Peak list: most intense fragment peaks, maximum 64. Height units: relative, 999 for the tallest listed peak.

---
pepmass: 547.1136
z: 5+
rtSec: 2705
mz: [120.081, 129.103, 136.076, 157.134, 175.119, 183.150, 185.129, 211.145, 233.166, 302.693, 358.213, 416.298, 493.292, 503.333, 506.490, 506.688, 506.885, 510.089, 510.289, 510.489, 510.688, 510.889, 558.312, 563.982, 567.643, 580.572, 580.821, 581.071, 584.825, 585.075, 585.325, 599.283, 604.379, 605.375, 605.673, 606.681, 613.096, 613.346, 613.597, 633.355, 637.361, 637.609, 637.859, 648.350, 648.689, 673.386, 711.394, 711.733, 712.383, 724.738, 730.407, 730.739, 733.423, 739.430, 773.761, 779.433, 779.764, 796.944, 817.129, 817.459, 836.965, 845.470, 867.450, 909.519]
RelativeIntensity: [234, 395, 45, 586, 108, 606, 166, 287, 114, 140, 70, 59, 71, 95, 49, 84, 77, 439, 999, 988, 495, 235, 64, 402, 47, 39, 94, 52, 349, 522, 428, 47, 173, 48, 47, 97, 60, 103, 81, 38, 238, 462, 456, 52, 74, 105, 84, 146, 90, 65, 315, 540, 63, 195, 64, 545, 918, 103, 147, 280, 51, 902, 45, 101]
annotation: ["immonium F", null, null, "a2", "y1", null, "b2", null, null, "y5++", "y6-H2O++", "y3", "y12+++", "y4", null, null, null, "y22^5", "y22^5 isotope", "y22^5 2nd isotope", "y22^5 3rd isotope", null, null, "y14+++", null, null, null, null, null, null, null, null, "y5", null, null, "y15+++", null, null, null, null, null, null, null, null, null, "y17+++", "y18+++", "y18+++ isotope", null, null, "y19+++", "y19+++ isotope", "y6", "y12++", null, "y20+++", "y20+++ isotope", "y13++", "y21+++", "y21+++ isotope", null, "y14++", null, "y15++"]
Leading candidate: AIPLFGNSLKPDSLRFQLETSLKR via the M+1 peak 90%
Mods: none
Elemental formula: C124H204N34O35

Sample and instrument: Organism(s): Homo sapiens. The proteins had been digested by trypsin. Fragmentation method: HCD.